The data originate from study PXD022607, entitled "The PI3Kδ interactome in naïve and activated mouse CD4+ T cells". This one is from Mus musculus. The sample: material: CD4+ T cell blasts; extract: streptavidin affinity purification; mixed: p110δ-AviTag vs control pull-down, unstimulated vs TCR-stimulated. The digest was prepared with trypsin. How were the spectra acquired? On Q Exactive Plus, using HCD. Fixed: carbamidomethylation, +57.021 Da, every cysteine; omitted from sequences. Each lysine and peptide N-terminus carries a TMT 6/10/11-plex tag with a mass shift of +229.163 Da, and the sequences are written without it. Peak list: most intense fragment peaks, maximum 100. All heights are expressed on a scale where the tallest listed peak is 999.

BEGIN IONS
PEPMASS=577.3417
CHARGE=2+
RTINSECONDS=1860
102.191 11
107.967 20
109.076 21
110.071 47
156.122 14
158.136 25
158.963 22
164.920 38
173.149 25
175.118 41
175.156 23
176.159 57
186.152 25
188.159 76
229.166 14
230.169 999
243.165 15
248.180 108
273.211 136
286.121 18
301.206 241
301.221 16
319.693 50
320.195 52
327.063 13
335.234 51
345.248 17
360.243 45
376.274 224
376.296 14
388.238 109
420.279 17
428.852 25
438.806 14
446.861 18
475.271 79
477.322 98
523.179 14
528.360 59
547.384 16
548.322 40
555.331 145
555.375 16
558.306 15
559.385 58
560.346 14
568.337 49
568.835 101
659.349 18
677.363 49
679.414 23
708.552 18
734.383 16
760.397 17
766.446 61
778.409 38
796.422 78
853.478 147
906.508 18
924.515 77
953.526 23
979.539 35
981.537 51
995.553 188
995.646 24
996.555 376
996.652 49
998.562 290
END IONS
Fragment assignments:
tag ion: 230.169
b1: 301.206
y1: 376.274
y6: 853.478
a1: 273.211
b2: 388.238
y2: 477.322
b3: 475.271
y5: 766.446
b5: 677.363
precursor-18^2: 568.337
a2: 360.243
b6: 778.409
y4: 679.414
b5-18: 659.349
b6-18: 760.397
b4-18: 558.306
Ranking:
1. ASSTTTK (99%)
Calculated monoisotopic mass: 1152.6756 Da; Error: -5.8 ppm; Matched intensity: 48%; Bond coverage: 5 of 6; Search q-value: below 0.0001; Protein: U4/U6 small nuclear ribonucleoprotein Prp4 (Prpf4, Q9DAW6); Position in protein: 6-12; Taxon: Mus musculus